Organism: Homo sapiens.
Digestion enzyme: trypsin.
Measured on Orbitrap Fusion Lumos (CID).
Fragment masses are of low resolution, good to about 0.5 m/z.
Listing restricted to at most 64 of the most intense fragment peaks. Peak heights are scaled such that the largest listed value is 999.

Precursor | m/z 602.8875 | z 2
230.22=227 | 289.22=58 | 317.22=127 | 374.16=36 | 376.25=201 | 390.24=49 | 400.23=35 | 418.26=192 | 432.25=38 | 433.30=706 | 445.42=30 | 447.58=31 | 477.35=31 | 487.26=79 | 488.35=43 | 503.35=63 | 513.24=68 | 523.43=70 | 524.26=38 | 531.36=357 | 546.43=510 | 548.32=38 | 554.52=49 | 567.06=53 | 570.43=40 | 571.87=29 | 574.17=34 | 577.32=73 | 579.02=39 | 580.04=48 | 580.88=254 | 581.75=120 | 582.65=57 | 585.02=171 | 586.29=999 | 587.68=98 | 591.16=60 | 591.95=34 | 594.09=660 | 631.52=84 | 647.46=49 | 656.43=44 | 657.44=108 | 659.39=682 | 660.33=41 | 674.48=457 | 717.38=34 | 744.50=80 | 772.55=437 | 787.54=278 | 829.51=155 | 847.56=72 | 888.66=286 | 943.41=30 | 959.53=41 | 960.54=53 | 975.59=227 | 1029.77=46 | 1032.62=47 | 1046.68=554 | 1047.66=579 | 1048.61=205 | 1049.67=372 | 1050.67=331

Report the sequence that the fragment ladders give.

Precursor: m/z 602.8875; charge: 2+; neutral mass: 1203.760 Da.

y series (read from the C-terminus; start 19.018, water plus a proton):
y1 376.25: +357.23 = K(+229.16)
y2 433.30: +57.05 = G
y3 546.43: +113.13 = L/I
y4 674.48: +128.05 = Q
y5 787.54: +113.06 = L/I
y6 888.66: +101.12 = T
Taking the last y ion from MH+ leaves 316.11 = S with the terminal +229.16

b series, read from the N-terminus, beginning at a proton (1.007):
b1 317.22: +316.21 = S with the terminal +229.16
b2 418.26: +101.04 = T
b3 531.36: +113.10 = L/I
b4 659.39: +128.03 = Q
b5 772.55: +113.16 = L/I
b6 829.51: +56.96 = G
End of the b ladder to MH+ - H2O: 357.25 = K(+229.16)

Result: [+229.1629]-STLQIGK[+229.1629], 1203.759 Da (calculated). The masses do not tell L from I, so that choice is not read from the ladders.

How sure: 99%
Marked peaks: 289.22 is a1, 317.22 is b1, 376.25 is y1, 390.24 is a2, 400.23 is b2-H2O, 418.26 is b2, 433.30 is y2, 503.35 is a3, 513.24 is b3-H2O, 531.36 is b3, 546.43 is y3, 594.09 is parent-H2O^2+, 656.43 is y4-H2O, 657.44 is y4-NH3, 659.39 is b4, 660.33 is b4 isotope, 674.48 is y4, 744.50 is a5, 772.55 is b5, 787.54 is y5, 829.51 is b6, 888.66 is y6